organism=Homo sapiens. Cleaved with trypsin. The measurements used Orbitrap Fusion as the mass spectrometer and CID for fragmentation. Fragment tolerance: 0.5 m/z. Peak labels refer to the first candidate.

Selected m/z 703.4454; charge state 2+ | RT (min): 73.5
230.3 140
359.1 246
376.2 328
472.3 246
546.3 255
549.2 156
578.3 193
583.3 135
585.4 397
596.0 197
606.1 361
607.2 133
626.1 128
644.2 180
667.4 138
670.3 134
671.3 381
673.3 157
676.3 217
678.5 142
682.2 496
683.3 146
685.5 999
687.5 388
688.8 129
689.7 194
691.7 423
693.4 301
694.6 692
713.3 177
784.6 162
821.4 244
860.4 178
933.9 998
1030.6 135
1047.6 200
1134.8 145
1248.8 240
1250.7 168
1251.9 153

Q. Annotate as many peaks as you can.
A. b1 at 359.1; y1 at 376.2; b2 at 472.3; y2 at 546.3; b3 at 585.4; y3-NH3 at 676.3; y3 at 693.4; precursor-H2O++ at 694.6; b4 at 713.3; y4 at 821.4; b5 at 860.4; b6 or y6-NH3 at 1030.6; y6 at 1047.6

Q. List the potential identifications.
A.
- (tmt)-ELLQFK(ac)K(tmt)	0.99